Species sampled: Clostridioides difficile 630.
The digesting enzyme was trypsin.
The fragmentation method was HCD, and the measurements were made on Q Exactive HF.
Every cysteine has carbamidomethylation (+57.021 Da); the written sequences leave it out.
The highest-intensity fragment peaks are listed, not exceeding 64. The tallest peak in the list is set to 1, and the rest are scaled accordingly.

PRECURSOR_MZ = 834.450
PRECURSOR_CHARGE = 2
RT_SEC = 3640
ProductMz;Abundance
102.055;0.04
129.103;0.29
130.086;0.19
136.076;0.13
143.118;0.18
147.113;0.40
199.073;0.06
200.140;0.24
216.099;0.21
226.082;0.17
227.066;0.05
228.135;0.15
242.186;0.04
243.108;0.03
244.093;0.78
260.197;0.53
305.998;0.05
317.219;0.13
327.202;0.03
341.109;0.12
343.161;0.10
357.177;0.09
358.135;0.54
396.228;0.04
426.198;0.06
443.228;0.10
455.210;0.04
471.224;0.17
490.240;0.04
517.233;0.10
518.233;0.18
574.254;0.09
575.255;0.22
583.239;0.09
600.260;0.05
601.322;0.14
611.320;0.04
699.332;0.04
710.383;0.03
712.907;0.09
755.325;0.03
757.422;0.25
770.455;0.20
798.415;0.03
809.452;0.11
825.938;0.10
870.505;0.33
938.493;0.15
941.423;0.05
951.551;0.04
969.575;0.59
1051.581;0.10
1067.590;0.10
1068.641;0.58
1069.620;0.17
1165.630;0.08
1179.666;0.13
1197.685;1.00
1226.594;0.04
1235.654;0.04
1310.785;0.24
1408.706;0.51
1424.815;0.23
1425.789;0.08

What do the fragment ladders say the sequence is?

A neutral mass of 1666.885 Da follows from the precursor at m/z 834.450 with charge 2+.

From a start of water plus a proton (19.018), the y ions read from the C-terminal end:
y1 147.113: +128.095 = K
y2 260.197: +113.084 = L/I
y? 601.322: +341.125 = a stretch of undetermined residues
y? 757.422: +156.100 = R
y? 870.505: +113.083 = L/I
y? 969.575: +99.070 = V
y? 1068.641: +99.066 = V
y? 1197.685: +129.044 = E
y? 1424.815: +227.130 = a gap consistent with A + R, or L/I + N, or Q + V
What remains between the final y ion and the whole peptide (MH+)? 243.08 = a gap consistent with D + Q, or E + N

Starting from a proton (1.007), the b series reads from the N-terminus:
b2 244.093: +243.086 = a gap consistent with D + Q, or E + N, or G + W
b3 358.135: +114.042 = N
b4 471.224: +113.089 = L/I
b5 600.260: +129.036 = E
b6 699.332: +99.072 = V
b? 1067.590: +368.258 = a stretch of undetermined residues
b? 1408.706: +341.116 = a stretch of undetermined residues
Step from the final b ion to the whole peptide (MH+ - H2O): 241.18 = a gap consistent with K + L/I

These singly charged ions give only part of the sequence: [243.086 Da]NLEVVLR[341.116 Da]LK. L stands for leucine or isoleucine, which have the same mass.

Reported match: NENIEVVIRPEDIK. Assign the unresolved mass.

- NE: calculated 243.086, observed 243.086
- PED: calculated 341.122, observed 341.116
The whole peptide comes to 1666.889 Da, against 1666.885 measured.

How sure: secure, 99%
Annotation: immonium E (102.055); y1-H2O (129.103); y1-NH3 (130.086); y1 (147.113); internal-NI-CO (200.140); a2 (216.099); b2-H2O (226.082); b2-NH3 (227.066); internal-NI (228.135); y2-H2O (242.186); b2 (244.093); y2 (260.197); b3-NH3 (341.109); internal-ENI (357.177); b3 (358.135); a4 (443.228); b4 (471.224); b5-NH3 (583.239); b5 (600.260); y5 (601.322); b6 (699.332); y12 2+ (712.907); y6 (757.422); p-NH3 2+ (825.938); y7 (870.505); y8 (969.575); b9 (1067.590); y9 (1068.641); y10-H2O (1179.666); y10 (1197.685); b12 (1408.706); y12 (1424.815)